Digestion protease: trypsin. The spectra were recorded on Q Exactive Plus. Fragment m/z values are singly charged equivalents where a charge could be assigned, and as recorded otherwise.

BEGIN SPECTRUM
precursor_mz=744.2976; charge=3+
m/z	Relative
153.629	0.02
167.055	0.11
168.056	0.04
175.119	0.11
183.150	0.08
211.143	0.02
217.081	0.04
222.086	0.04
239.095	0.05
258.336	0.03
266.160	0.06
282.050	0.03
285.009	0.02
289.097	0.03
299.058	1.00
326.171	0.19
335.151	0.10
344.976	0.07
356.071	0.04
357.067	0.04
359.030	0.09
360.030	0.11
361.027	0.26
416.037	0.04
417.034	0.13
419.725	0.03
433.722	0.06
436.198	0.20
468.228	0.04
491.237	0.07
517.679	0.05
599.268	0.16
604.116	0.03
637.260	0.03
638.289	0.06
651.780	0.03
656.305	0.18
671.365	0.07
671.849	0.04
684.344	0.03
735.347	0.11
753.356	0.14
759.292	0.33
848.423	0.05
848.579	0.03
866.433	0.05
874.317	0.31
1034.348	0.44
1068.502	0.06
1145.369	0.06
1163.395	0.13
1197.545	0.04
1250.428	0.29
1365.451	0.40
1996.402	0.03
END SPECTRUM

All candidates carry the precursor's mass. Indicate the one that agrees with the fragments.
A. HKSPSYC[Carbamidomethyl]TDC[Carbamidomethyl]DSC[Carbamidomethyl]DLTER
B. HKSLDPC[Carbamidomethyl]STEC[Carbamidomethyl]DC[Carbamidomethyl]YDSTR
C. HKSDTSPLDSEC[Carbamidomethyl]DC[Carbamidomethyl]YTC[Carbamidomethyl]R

C
In terms of matched b and y ions, the counts are 2 for A, 2 for B and 20 for C.

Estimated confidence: 99%
Interpreted peaks:
1034.348 → y7
1365.451 → y10
759.292 → y5
874.317 → y6
1250.428 → y9
436.198 → y3
326.171 → int. PLD
656.305 → b6
599.268 → y4
753.356 → b7
1163.395 → y8
175.119 → y1
735.347 → b7-H2O
335.151 → y2
183.150 → int. PL-CO
491.237 → b9²⁺
638.289 → b6-H2O
266.160 → b2
1068.502 → b10
1145.369 → y8-H2O
433.722 → b8²⁺
866.433 → b8
848.423 → b8-H2O
517.679 → y7²⁺
217.081 → int. DT
1197.545 → b11
468.228 → b4
211.143 → int. PL